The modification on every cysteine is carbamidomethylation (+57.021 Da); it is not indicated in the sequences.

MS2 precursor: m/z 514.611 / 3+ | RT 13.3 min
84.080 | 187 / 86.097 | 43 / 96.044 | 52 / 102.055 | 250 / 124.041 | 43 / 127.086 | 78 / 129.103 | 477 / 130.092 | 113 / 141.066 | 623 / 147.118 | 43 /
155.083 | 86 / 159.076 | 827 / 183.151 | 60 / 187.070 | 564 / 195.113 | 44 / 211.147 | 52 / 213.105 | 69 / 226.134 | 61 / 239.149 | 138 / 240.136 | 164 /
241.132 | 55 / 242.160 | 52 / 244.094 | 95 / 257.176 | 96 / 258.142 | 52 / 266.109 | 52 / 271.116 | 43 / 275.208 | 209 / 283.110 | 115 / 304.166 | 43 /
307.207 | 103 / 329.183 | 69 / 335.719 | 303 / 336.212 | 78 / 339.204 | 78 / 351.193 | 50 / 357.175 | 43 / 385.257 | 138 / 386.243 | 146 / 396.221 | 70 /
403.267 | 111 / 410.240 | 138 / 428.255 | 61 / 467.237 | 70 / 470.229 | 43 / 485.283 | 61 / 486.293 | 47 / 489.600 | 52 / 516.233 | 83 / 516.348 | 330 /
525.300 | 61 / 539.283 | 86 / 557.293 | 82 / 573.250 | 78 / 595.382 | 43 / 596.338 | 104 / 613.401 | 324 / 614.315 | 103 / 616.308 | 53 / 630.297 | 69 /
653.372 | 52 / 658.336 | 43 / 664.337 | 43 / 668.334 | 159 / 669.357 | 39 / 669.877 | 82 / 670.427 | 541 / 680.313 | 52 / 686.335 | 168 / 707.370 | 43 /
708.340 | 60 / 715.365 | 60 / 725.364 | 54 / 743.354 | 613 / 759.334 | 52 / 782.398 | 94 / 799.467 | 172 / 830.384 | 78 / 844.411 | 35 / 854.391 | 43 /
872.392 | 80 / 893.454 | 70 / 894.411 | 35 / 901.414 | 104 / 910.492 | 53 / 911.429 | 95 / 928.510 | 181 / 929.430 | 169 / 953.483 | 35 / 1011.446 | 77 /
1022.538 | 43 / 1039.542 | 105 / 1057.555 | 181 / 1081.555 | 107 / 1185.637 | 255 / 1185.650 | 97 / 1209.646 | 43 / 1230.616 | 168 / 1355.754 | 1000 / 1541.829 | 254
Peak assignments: 275.21 = y2 +KK, 403.27 = y3 +Q, 516.35 = y4 +L, 613.40 = y5 +P, 307.21 = y5^2+, 670.43 = y6 +G, 335.72 = y6^2+, 799.47 = y7 +E, 928.51 = y8 +E, 1057.56 = y9 +E, 1185.65 = y10 +K, 1355.75 = y12 +GL, 187.07 = b2 +GE, 244.09 = b3 +G, 357.18 = b4 +L, 614.32 = b6 +KE, 743.35 = b7 +E, 872.39 = b8 +E, 929.43 = b9 +G, 129.10 = y1-18, 385.26 = y3-18, 386.24 = y3-17, 910.49 = y8-18, 1039.54 = y9-18, 669.88 = y12-17^2+, 854.39 = b8-18, 159.08 = a2, 329.18 = a4, 715.37 = a7, 844.41 = a8, 1541.83 = prec, 127.09 = internal GP-28, 155.08 = internal GP, 339.20 = internal PLQ, 516.23 = internal KEEE, 84.08 = immonium K-17, 86.10 = immonium L/I, 102.06 = immonium E
Top candidate: GEGLKEEEGPLQKK [confident]
Elemental formula: C66H112N18O24 | Protein match: Filensin (BFSP1, Q06002) | Protein positions: 608-621 | Protein's organism: Bos taurus

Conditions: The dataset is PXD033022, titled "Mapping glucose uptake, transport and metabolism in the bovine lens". Species sampled: Bos taurus. The protease used was trypsin. MS used: TripleTOF 5600.